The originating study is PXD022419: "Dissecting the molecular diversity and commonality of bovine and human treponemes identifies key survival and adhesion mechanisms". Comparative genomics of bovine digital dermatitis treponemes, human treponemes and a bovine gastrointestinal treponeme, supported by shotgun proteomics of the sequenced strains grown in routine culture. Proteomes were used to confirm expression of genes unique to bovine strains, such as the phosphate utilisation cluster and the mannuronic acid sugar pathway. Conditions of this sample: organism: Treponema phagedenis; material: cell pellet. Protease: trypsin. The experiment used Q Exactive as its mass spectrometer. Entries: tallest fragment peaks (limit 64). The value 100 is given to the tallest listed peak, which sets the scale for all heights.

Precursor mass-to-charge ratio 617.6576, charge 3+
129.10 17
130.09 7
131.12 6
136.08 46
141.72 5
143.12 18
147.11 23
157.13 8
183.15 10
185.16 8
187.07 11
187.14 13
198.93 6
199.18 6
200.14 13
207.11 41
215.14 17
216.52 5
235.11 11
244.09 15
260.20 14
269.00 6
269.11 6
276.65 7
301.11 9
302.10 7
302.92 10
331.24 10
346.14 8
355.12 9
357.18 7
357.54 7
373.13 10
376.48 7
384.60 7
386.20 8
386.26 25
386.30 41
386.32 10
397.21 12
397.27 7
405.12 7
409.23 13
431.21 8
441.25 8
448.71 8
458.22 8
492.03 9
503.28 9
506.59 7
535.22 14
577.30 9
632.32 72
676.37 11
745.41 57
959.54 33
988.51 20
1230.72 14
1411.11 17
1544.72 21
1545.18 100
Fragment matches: y1-H2O+ at 129.10, y1-NH3+ at 130.09, immonium Y at 136.08, y1+ at 147.11, a2+ at 207.11, b2+ at 235.11, internal-GDA at 244.09, y2+ at 260.20, internal-GEN at 301.11, internal-EGD at 302.10, y3+ at 331.24, internal-GDAL at 357.18, internal-EGDA at 373.13, y5+ at 503.28, b5+ at 535.22, y6+ at 632.32, y7+ at 745.41, y9+ at 959.54
Top hit: AYGENPLFTLIEGDALK
Confidence in the match: 0.99
Modifications: none | Formula: C85H131N19O27 | Calculated mass: 1849.9462 Da | Precursor error: +2.6 ppm | Protein: Ribosomal RNA small subunit methyltransferase A (rsmA, A0A0B7GT92) | Position in protein: 90-106